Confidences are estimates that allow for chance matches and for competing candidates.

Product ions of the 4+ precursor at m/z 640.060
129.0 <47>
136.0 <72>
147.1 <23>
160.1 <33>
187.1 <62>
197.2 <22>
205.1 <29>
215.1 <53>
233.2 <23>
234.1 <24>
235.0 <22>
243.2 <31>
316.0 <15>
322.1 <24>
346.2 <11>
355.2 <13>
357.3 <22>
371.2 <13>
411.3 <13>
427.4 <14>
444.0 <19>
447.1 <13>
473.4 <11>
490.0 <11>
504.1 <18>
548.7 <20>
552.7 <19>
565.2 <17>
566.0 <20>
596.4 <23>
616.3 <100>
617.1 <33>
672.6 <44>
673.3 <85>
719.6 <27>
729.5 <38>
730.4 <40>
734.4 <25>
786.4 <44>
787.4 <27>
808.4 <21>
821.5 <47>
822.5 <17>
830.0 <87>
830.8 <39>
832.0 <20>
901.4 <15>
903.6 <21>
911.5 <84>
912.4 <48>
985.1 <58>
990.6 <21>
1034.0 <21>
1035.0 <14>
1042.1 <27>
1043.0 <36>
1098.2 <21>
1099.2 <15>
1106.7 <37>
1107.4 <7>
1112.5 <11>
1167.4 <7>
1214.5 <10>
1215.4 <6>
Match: MTLENFYSNLITQHEEREFR, probability 0.99
Modified residues: none; Cleavages seen: 11 of 19; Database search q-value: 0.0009; Residues whose order the peaks leave open: M1-T2, F6-Y7, Q13-E18, F19-R20
Peak annotations: 322.1 [y(2)], 566.0 [y(8)²⁺], 616.3 [y(9)²⁺], 672.6 [y(10)²⁺], 729.5 [y(11)²⁺], 786.4 [y(12)²⁺], 830.0 [y(13)²⁺], 985.1 [y(15)²⁺], 1042.1 [y(16)²⁺], 1106.7 [y(17)²⁺], 233.2 [b(2)], 346.2 [b(3)], 1112.5 [y(8)-H2O], 1214.5 [y(9)-NH3], 215.1 [b(2)-H2O], 205.1 [a(2)], 911.5 [y(14)²⁺ or b(15)²⁺], 136.0 [imm. Y], 1215.4 [y(9)-NH3 isotope]

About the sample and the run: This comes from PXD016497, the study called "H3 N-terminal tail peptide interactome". The biological source of the sample is Xenopus laevis. The study asks why the histone variant H3.3, and in particular its serine 31, is required for Xenopus gastrulation. Biotinylated H3.3 N-terminal tail peptides (wild type, S31A, phospho-mimic S31D) were used as baits in pull-downs from interphase or mitotic Xenopus egg extracts to identify proteins attracted or repelled by the S31 change. Sample conditions: material: egg extract; extract: biotinylated H3.3 N-terminal tail peptide pull-down, streptavidin beads. For digestion, trypsin was used. MS2 spectra: HCD, acquired on Orbitrap Fusion. MS2 resolution: low (0.5 m/z tolerance).